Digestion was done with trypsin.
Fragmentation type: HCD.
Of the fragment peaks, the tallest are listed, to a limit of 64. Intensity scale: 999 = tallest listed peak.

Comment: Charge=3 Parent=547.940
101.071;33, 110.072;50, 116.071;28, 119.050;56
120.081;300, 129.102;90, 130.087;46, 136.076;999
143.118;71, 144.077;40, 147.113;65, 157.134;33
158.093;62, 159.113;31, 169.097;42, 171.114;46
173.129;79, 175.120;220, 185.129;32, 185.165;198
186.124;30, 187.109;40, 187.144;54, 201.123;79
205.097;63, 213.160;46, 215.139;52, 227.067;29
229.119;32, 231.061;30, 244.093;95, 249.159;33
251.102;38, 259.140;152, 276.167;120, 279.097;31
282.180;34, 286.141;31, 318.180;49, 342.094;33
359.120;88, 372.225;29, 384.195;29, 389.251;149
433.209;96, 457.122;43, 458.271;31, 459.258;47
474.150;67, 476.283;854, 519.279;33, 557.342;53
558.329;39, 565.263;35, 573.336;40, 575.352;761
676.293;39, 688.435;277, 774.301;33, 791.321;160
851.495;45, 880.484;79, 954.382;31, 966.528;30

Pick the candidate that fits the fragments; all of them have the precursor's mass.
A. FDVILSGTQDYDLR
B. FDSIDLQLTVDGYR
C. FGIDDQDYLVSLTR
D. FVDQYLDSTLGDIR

C
b and y ions matched to peaks: 1 for A, 1 for B, 14 for C and 2 for D.

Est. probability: 99%
Marked peaks: {"101.071": "imm Q", "120.081": "imm F", "136.076": "imm Y", "143.118": "GI-CO internal", "158.093": "y1-NH3", "159.113": "VS-CO internal", "169.097": "VS-H2O internal", "171.114": "GI internal", "173.129": "SL-CO internal", "175.120": "y1", "185.165": "LV-CO internal", "186.124": "y3-H2O 2+", "187.109": "VS internal", "187.144": "LT-CO internal", "201.123": "SL internal", "205.097": "b2", "213.160": "LV internal", "215.139": "LT internal", "229.119": "ID internal", "231.061": "DD internal", "244.093": "DQ internal", "251.102": "DY-CO internal", "259.140": "y2-NH3", "276.167": "y2", "279.097": "DY internal", "286.141": "GID internal", "318.180": "b3", "359.120": "DDQ internal", "372.225": "y3-NH3", "389.251": "y3", "433.209": "b4", "458.271": "y4-H2O", "459.258": "y4-NH3", "474.150": "DDQD internal", "476.283": "y4", "557.342": "y5-H2O", "558.329": "y5-NH3", "575.352": "y5", "676.293": "b6", "688.435": "y6", "774.301": "b7-NH3", "791.321": "b7", "851.495": "y7", "954.382": "b8", "966.528": "y8"}